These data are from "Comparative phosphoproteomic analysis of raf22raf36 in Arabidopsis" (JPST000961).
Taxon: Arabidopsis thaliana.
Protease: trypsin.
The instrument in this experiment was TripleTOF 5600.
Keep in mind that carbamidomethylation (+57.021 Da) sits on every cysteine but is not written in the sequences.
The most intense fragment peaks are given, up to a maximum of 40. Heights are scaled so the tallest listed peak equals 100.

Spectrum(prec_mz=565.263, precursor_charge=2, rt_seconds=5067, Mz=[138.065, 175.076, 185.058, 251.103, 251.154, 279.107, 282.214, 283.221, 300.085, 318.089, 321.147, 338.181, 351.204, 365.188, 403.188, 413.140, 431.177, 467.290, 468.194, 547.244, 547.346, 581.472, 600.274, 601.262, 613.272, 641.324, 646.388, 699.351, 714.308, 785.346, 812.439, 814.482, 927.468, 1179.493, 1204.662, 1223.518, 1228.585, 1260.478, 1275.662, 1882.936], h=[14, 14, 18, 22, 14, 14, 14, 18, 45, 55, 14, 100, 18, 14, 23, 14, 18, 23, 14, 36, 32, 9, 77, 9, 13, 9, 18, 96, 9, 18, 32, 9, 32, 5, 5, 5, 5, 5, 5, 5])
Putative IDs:
  DSDIVFDYR (prob. 0.99)
Monoisotopic mass: 1128.5088 Da
Share of listed intensity explained: 53%
Backbone bonds with an ion: 5 of 8
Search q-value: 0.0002
Stretches of unproven order: D1-S2, F6-D7, Y8-R9
What each peak is:
| m/z | ion |
|---|---|
| 185.058 | b2-H2O |
| 300.085 | b3-H2O |
| 318.089 | b3 |
| 338.181 | y2 |
| 431.177 | b4 |
| 600.274 | y4 |
| 699.351 | y5 |
| 812.439 | y6 |
| 927.468 | y7 |